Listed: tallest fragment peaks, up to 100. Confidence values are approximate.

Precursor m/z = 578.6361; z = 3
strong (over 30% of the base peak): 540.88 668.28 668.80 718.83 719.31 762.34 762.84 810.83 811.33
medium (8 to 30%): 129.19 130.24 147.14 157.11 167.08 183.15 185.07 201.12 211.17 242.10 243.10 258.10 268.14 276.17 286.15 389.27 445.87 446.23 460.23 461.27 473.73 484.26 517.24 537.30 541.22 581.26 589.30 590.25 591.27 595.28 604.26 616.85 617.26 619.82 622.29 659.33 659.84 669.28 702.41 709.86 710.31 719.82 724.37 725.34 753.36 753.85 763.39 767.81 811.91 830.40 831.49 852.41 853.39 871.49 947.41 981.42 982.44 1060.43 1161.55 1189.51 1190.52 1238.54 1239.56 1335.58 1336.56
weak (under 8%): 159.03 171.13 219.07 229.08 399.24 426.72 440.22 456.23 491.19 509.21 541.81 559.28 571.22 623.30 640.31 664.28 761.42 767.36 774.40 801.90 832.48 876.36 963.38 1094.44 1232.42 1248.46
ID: IPSTPGSLEGALEALEK with a sodium ion in place of a proton (+21.982 Da); the site is not settled
Chance of being right: 90%
Next best: none
Source protein: Glutamine synthetase (Tery_3834, Q10XZ7)
Fragment matches: y1 at 147.14; a2 at 183.15; b2 at 211.17; y2-H2O at 258.10; y2 at 276.17; y3 at 389.27; b4 at 399.24; y4 at 460.23; y9++ at 491.19; b11++ at 517.24; y5-H2O at 571.22; y5 at 589.30; y12++ at 619.82; b7-H2O at 622.29; b7 at 640.31; b14-H2O++ at 664.28; y13++ at 668.28; y6 at 702.41; y14++ at 718.83; b8 at 753.36; y15++ at 762.34; y16-H2O++ at 801.90; y16++ at 811.33; y8 at 830.40; y9-H2O at 963.38; y9 at 981.42; y9 isotope at 982.44; y10 at 1094.44; y12 at 1238.54; y12 isotope at 1239.56; y13 at 1335.58; y13 isotope at 1336.56

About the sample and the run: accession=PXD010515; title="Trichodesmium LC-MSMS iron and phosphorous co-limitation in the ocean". Origin (species): Trichodesmium erythraeum IMS101. Proteins were digested with trypsin. The spectra were recorded on Orbitrap Fusion. Fragments were measured at unit resolution, so match them within 0.5 m/z.